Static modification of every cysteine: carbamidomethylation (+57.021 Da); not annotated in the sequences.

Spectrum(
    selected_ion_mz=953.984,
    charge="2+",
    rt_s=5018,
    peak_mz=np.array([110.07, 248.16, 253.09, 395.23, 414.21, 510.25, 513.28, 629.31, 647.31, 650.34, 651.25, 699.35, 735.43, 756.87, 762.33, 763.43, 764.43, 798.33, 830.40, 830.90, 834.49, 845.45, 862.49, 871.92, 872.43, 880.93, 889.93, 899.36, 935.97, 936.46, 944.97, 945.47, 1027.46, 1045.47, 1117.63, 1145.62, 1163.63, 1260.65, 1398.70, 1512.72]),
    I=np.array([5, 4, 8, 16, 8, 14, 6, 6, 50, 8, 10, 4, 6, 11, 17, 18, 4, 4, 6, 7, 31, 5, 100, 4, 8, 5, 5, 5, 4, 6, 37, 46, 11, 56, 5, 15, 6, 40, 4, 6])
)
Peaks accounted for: b8 (862.49), y8 (1045.47), y5 (647.31), parent-NH3++ (945.47), b11 (1260.65), parent-H2O++ (944.97), a8 (834.49), b7 (763.43), y6 (762.33), y3 (395.23), b10 (1145.62), y4 (510.25), y8-H2O (1027.46), b13++ (756.87), int(PWN[Deamidated]HD) (651.25), b6 (650.34), b15-NH3++ (872.43), b4 (414.21), int(N[Deamidated]H) (253.09), b14++ 13C (830.90), y10++ (629.31), a7 (735.43), b13 (1512.72), b5 (513.28), b14++ (830.40), a10 (1117.63), Imm-H (110.07), b8-NH3 (845.45), b15++ (880.93), b12++ (699.35), y2 (248.16), b15-H2O++ (871.92)
Sequences that fit:
#1 RGAEVHLVPWN[Deamidated]HDFTK, probability 0.99
Mods: deamidation on N11
Elemental formula: C87H127N25O24
Bond coverage: 11 of 15
Observed mass: 1905.953 Da

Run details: The analysed material came from Homo sapiens. Sample conditions: method: Q Exactive, LC-MS/MS. Digestion enzyme: trypsin. The peptide ions were fragmented by HCD.